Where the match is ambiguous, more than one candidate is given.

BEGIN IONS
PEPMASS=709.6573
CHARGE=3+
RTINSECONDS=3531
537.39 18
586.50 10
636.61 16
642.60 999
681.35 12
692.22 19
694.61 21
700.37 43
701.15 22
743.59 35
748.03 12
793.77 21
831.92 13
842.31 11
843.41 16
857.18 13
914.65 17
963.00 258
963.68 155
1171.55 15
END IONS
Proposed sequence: SDPDNLFETDEEGFERVK (prob. 60%)
Marked peaks: y_16+++ 642.60, y_12++ 743.59, y_16++ 963.00

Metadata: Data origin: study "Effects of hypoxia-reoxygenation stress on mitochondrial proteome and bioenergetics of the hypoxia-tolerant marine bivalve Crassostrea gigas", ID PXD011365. organism=Magallana gigas. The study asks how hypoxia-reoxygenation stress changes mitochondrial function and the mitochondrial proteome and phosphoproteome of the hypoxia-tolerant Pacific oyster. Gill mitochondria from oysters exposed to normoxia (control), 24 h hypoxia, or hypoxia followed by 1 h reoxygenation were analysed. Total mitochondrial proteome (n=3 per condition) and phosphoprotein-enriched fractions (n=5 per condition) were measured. Sample details: material: gill mitochondria. The sample was digested using trypsin. Acquired with CID fragmentation. Expect fragment mass errors of up to 0.5 m/z.